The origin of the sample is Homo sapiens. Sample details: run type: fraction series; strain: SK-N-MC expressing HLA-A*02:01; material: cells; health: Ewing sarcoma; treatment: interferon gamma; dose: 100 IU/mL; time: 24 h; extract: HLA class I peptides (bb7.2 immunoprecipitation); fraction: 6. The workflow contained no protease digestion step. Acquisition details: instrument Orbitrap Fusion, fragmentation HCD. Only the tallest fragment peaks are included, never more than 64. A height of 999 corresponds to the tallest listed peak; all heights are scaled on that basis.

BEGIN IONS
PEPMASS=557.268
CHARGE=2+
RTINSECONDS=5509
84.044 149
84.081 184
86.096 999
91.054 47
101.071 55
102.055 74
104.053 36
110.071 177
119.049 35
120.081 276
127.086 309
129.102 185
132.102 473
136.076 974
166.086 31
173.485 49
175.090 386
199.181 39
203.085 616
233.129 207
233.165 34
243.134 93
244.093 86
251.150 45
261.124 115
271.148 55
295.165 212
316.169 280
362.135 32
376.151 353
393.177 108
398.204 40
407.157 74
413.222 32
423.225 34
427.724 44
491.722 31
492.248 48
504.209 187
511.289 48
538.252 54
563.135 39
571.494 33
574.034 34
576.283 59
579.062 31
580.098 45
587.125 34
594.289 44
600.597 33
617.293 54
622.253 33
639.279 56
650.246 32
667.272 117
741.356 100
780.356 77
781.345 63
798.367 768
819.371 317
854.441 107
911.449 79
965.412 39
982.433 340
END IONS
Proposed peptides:
#1 AMLPYDQYL: 99%
Modified residues: none | Formula: C52H76N10O15S | Monoisotopic mass: 1112.5212 Da | Bond coverage: 7 of 8 | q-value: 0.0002 | Source protein: Glucose-6-phosphate isomerase (GPI, P06744) | Location: 337-345 | Organism: Homo sapiens | Precursor neutral mass: 1112.521 Da | Order taken from the database: A1-M2
Fragment annotation:
84.04  immonium Q-NH3
86.10  immonium L/I
101.07  immonium Q
104.05  immonium M
132.10  y_1
136.08  immonium Y
175.09  a_2
203.09  b_2
233.13  internal PY-CO
244.09  internal DQ
261.12  internal PY
295.17  y_2
316.17  b_3
376.15  internal PYD
407.16  internal YDQ
413.22  b_4
423.23  y_3
504.21  internal PYDQ
538.25  y_4
576.28  b_5
667.27  internal PYDQY
780.36  y_6-H2O
781.35  y_6-NH3
798.37  y_6
819.37  b_7
911.45  y_7
965.41  b_8-NH3
982.43  b_8